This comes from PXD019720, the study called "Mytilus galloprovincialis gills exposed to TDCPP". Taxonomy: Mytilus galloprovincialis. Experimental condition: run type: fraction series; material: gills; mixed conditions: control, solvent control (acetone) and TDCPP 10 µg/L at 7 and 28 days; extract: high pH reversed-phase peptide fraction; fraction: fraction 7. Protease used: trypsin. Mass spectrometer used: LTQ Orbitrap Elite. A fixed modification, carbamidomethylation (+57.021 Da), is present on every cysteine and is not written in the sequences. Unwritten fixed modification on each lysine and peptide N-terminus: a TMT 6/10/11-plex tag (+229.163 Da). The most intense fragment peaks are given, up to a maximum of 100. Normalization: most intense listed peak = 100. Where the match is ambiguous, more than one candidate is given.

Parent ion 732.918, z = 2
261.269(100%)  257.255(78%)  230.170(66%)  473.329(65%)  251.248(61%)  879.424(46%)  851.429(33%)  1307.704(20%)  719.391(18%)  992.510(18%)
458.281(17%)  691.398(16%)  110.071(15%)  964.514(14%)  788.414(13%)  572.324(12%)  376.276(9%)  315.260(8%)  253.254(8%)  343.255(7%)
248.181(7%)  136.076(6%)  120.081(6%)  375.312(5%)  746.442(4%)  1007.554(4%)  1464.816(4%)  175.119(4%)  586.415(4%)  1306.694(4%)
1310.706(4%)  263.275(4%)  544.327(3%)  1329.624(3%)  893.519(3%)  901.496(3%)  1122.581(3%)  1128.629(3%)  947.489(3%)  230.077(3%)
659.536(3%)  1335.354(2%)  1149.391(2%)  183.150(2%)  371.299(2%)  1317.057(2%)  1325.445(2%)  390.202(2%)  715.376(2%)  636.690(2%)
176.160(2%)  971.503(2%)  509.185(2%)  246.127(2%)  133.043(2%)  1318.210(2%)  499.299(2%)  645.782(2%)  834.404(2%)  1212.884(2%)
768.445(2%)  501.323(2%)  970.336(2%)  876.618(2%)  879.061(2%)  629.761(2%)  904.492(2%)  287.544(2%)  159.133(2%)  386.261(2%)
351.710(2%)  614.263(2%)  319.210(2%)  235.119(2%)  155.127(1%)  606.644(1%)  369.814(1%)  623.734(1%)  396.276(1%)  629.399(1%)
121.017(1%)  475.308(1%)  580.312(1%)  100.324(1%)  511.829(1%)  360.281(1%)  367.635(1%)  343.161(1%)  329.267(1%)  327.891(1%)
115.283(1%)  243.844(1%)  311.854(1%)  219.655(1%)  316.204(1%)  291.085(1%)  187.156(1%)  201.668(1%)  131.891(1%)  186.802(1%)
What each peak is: 120.081 = imm F, 133.043 = imm C(cam), 230.170 = intact tag, 315.260 = a1, 343.255 = b1, 376.276 = y1, 458.281 = b2, 473.329 = y2, 544.327 = a3, 572.324 = b3, 586.415 = y3, 691.398 = a4, 719.391 = b4, 746.442 = y4, 851.429 = a5, 879.424 = b5, 893.519 = y5, 964.514 = a6, 992.510 = b6, 1007.554 = y6, 1122.581 = y7
Best match: LDNFCIPK
ID confidence: 99%
Modifications: only the fixed ones
Molecular formula: C61[13C]8H111N13[15N]2O17S
Calculated mass: 1463.8212 Da
Backbone bonds with an ion: 7 of 7
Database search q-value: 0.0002
Source protein: Hypoxanthine phosphoribosyltransferase (MGAL_10B042839, A0A8B6GN96)
Residues: 62-69
Order not fixed by the main ion series: none